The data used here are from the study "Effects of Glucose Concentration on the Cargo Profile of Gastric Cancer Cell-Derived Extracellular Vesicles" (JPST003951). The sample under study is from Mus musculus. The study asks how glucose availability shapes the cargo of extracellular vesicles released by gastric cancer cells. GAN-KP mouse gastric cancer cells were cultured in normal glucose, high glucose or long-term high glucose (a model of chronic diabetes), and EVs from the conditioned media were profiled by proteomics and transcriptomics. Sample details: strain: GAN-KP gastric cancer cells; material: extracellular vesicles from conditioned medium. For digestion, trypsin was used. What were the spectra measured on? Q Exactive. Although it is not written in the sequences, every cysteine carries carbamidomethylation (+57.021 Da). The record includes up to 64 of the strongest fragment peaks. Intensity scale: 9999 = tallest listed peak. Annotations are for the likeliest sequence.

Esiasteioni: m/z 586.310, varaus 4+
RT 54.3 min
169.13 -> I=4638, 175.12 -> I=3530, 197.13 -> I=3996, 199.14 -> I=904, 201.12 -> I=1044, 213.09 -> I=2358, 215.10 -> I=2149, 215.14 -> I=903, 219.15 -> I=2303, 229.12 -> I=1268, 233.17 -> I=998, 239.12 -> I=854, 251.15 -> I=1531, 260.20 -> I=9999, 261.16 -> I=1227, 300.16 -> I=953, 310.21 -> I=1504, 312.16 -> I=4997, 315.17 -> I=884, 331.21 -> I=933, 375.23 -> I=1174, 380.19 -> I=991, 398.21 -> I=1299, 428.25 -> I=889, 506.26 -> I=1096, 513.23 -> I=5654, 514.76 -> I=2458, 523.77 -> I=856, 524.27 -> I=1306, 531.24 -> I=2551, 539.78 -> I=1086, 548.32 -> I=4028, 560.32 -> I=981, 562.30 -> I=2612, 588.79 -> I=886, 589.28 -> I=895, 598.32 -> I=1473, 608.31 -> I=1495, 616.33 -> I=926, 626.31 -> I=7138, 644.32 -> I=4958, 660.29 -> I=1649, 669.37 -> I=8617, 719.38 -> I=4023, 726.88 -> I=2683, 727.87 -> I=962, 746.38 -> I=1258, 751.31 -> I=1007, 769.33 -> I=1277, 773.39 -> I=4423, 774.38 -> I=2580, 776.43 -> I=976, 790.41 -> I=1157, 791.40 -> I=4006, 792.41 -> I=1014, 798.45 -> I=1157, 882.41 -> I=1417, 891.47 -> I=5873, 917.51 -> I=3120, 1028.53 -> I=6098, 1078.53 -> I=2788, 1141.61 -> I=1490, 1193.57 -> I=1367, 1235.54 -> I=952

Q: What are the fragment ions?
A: 260.20 = y2 +IK, 375.23 = y3 +D, 719.38 = y6 +CAL, 790.41 = y7 +A, 891.47 = y8 +T, 1028.53 = y9 +H, 514.76 = y9 2+, 1141.61 = y10 +L, 669.37 = y12 2+ +PV, 726.88 = y13 2+ +D, 776.43 = y14 2+ +V, 531.24 = b5, 644.32 = b6 +I, 791.40 = b7 +F, 506.26 = y9-NH3 2+, 562.30 = y10-H2O 2+, 398.21 = b4-H2O, 513.23 = b5-H2O, 626.31 = b6-H2O, 773.39 = b7-H2O, 774.38 = b7-NH3, 616.33 = a6, 169.13 = internal-PV-CO, 197.13 = internal-PV, 201.12 = internal-DI-CO, 213.09 = internal-DP, 215.10 = internal-VD, 229.12 = internal-DI, 233.17 = internal-IF-CO, 239.12 = internal-HT, 251.15 = internal-LH, 261.16 = internal-IF, 300.16 = internal-ADI, 310.21 = internal-PVL, 312.16 = internal-VDP, 315.17 = internal-KAD, 548.32 = internal-PVLHT

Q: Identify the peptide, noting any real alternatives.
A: {"ESKADIFVDPVLHTACALDIK": "secure, 99%"}

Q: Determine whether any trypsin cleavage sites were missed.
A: 1, after K3.

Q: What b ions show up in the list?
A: b5, b6 and b7.

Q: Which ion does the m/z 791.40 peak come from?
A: m/z 791.40 corresponds to b7, i.e. the first 7 residues (ESKADIF), charge 1+.